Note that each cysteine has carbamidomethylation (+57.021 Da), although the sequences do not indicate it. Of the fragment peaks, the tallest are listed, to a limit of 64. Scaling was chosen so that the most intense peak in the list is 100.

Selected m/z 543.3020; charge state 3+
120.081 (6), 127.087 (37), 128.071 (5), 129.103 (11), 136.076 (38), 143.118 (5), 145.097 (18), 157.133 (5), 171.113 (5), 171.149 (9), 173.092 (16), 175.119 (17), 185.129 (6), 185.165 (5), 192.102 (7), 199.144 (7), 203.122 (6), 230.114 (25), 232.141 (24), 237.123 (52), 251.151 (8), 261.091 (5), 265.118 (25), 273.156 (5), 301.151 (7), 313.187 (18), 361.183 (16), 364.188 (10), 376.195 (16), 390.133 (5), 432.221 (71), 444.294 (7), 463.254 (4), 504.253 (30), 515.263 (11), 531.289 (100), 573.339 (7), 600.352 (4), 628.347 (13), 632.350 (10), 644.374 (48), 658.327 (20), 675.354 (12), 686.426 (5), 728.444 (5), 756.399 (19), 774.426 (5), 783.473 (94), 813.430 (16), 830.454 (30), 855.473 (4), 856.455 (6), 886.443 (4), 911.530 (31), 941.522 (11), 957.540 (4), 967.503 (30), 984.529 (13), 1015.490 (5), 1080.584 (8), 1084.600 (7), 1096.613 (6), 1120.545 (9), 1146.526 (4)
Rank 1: QAIPM[Oxidation]TLRGAEK[Formyl]LR [0.25]
Precursor neutral mass: 1626.884 Da
What each peak is: 175.119 -> y_1 | 444.294 -> y_3 | 573.339 -> y_4 | 644.374 -> y_5 | 313.187 -> b_3 | 658.327 -> b_6 | 984.529 -> b_9 | 967.503 -> b_9-NH3

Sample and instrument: The origin of the sample is Enterobacter cloacae. Recorded for this sample: strain: ATCC 23355; material: cell lysate; extract: streptavidin enrichment of click-labelled proteins. The sample was digested using trypsin. Measurements were performed with Q Exactive Plus as the instrument. These are deconvoluted peaks, so an ion of higher charge, the precursor included, can appear at its 1+ m/z.